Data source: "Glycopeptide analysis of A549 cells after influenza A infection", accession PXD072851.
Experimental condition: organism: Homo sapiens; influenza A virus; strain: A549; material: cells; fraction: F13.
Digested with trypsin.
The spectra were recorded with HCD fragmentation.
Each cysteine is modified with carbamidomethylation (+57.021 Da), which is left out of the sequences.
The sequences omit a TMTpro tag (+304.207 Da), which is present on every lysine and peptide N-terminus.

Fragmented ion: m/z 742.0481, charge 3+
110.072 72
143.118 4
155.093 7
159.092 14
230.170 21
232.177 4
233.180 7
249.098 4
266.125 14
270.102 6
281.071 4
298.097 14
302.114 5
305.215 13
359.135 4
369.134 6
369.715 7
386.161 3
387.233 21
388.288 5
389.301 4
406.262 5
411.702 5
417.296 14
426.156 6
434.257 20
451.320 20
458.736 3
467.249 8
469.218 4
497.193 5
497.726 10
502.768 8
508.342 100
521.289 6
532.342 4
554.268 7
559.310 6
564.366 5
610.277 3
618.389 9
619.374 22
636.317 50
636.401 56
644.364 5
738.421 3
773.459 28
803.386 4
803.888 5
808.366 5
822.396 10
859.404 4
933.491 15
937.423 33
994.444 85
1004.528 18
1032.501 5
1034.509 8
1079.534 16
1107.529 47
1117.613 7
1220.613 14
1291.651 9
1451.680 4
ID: ESDWDGIIACHQGK
Estimated probability: 99%
Theoretical neutral mass: 2223.1239 Da
Mass error: -0.7 ppm
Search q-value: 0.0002
Protein: WD repeat-containing protein 36 (WDR36, Q8NI36)
Residues: 398-411
Taxon: Homo sapiens
Precursor neutral mass: 2223.122 Da
Assignments:
y1 +K	451.320
y2 +G	508.342
y3 +Q	636.401
y4 +H	773.459
y4^2	387.233
y5 +C	933.491
y5^2	467.249
y6 +A	1004.528
y6^2	502.768
y7 +I	1117.613
y7^2	559.310
y9^2 +GI	644.364
b1 +E	434.257
b2 +S	521.289
b3 +D	636.317
b4 +W	822.396
b5 +D	937.423
b6 +G	994.444
b7 +I	1107.529
b8 +I	1220.613
b9 +A	1291.651
b10 +C	1451.680
y3-H2O	618.389
y3-NH3	619.374
y5-NH3^2	458.736
a1	406.262
a7	1079.534
internal HQ	266.125
internal CH-CO	270.102
internal CH	298.097
internal DW	302.114
internal WDG	359.135
internal ACH	369.134
internal CHQ	426.156
internal ACHQ	497.193
immonium H	110.072
immonium W	159.092
intact tag	305.215